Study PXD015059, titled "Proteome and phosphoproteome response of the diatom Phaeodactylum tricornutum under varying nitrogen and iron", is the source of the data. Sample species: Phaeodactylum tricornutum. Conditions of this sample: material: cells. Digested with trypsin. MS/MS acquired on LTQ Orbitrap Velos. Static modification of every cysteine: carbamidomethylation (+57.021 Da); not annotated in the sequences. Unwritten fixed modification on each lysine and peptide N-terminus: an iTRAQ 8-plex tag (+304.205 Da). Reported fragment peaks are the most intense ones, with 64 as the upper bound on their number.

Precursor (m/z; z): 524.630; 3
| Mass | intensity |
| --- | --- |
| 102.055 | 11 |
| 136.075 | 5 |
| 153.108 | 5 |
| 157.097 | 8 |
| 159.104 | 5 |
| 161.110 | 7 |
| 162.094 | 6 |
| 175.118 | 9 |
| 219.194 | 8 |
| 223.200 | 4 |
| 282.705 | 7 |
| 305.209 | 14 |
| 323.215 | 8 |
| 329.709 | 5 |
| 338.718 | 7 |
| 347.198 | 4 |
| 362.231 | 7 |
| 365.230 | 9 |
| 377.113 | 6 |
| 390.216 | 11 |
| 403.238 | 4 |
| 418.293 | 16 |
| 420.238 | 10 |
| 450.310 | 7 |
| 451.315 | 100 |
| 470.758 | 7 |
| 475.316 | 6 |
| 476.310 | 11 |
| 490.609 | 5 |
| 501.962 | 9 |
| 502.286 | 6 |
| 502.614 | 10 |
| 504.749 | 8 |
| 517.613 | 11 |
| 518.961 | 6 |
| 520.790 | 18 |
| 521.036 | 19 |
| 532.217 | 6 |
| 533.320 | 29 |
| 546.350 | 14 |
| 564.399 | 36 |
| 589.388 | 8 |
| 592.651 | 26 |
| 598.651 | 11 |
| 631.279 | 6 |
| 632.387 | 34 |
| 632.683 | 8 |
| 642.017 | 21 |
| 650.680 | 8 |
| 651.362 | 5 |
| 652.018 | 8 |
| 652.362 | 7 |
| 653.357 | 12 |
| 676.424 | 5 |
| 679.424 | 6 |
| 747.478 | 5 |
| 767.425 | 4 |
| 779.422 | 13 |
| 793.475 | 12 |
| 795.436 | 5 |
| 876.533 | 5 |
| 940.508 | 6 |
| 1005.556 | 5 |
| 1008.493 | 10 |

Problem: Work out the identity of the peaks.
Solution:
mz,ion
451.315,y1 +K
564.399,y2 +L
282.705,y2^2+
679.424,y3 +D
793.475,y4 +N
940.508,y5 +M(+15.99)
470.758,y5^2+
347.198,y6^3+ +V
420.238,b1 +D
533.320,b2 +I
632.387,b3 +V
779.422,b4 +M(+15.99)
1008.493,b6 +ND
518.961,prec-NH3^3+
377.113,int(M(+15.99)ND)
305.209,tag ion

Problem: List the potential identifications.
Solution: DIVM(+15.99)NDLK (probable)